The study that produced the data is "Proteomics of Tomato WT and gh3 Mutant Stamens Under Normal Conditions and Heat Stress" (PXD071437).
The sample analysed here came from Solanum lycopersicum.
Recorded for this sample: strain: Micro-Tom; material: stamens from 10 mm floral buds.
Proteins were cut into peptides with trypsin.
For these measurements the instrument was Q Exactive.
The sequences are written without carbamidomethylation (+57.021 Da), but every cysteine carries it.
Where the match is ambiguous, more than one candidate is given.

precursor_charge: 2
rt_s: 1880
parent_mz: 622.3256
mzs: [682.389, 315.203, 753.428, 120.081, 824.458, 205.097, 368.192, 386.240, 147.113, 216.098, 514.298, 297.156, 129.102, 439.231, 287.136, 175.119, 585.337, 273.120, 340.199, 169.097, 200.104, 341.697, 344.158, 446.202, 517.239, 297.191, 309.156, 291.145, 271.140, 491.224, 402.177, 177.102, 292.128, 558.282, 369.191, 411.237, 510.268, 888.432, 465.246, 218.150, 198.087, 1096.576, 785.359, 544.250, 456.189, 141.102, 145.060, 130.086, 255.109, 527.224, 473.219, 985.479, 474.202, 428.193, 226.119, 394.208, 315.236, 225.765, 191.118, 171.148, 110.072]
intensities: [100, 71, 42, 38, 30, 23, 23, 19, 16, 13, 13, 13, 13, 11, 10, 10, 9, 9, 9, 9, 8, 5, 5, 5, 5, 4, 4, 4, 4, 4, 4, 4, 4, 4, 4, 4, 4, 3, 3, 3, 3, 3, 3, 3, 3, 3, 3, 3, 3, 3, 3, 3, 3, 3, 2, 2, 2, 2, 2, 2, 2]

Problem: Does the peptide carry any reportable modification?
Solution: No, none.

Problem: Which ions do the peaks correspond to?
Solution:
  147.113 y1
  218.150 y2
  315.203 y3
  386.240 y4
  514.298 y6
  585.337 y7
  682.389 y8
  341.697 y8^2
  753.428 y9
  824.458 y10
  1096.576 y13
  205.097 b2
  292.128 b3
  491.224 b5
  129.102 y1-18
  130.086 y1-17
  297.191 y3-18
  402.177 b4-18
  473.219 b5-18
  474.202 b5-17
  544.250 b6-18
  177.102 a2
  141.102 internal AP-28
  145.060 internal GS
  169.097 internal AP
  198.087 internal SQ-18
  200.104 internal QA
  216.098 internal SQ
  226.119 internal PAG
  255.109 internal GSQ-18
  271.140 internal QAA
  273.120 internal GSQ
  287.136 internal SQA
  297.156 internal APAG
  344.158 internal GSQA
  368.192 internal QAAP
  465.246 internal PAGAAP
  120.081 imm F

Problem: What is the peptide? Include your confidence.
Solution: FGSQAAPAGAAPAK, probability 99%